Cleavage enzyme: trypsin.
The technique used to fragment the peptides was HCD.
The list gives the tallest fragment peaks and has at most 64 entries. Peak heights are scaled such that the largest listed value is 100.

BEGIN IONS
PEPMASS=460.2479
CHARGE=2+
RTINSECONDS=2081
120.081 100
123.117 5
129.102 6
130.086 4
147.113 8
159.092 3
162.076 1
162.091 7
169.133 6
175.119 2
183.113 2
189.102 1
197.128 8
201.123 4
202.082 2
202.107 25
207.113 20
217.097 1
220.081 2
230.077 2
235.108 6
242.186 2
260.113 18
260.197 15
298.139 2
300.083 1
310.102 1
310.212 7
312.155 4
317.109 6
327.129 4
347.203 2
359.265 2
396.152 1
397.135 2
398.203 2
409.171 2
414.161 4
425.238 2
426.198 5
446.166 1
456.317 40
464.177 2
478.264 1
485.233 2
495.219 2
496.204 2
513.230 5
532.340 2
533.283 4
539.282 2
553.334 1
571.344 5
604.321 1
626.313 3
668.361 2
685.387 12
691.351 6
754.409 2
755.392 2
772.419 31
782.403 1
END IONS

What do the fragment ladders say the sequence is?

Precursor m/z 460.2479 at 2+ works out to 918.481 Da neutral mass.

y series, C-terminal end first, starting from the mass of water plus a proton (19.018):
y1 147.113: +128.095 = K
y2 260.197: +113.084 = L/I
y3 359.265: +99.068 = V
y4 456.317: +97.052 = P
y5 571.344: +115.027 = D
y6 685.387: +114.043 = N
y7 772.419: +87.032 = S
Remainder from the last y ion to MH+: 147.07 = F

Here is the b series, read from the N-terminus and starting from a proton (1.007):
b2 235.108: +234.101 = a gap consistent with A + Y, or F + S, or H + P
b4 464.177: +229.069 = a gap consistent with D + N

The matching sequence is FSNDPVLK, which has a calculated mass of 918.481 Da. These steps cannot tell L from I.

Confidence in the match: secure, 99%
Assigned peaks: 120.08 (Imm-F), 129.10 (y1-H2O+), 130.09 (y1-NH3+), 147.11 (y1+), 169.13 (int PV-CO), 197.13 (int PV), 202.08 (int SN), 207.11 (a2+), 217.10 (b2-H2O+), 230.08 (int ND), 235.11 (b2+), 242.19 (y2-H2O+), 260.20 (y2+), 310.21 (int PVL), 312.16 (int DPV), 317.11 (int SND), 327.13 (int NDP), 359.27 (y3+), 414.16 (int SNDP), 425.24 (int DPVL), 426.20 (int NDPV), 446.17 (b4-H2O+), 456.32 (y4+), 464.18 (b4+), 553.33 (y5-H2O+), 571.34 (y5+), 668.36 (y6-NH3+), 685.39 (y6+), 754.41 (y7-H2O+), 755.39 (y7-NH3+), 772.42 (y7+)
Likely co-fragmented peptide: EVSAWATR/2 at m/z 460.24, with 175.12 (y1+), 347.20 (y3+), 533.28 (y4+), 604.32 (y5+), 691.35 (y6+)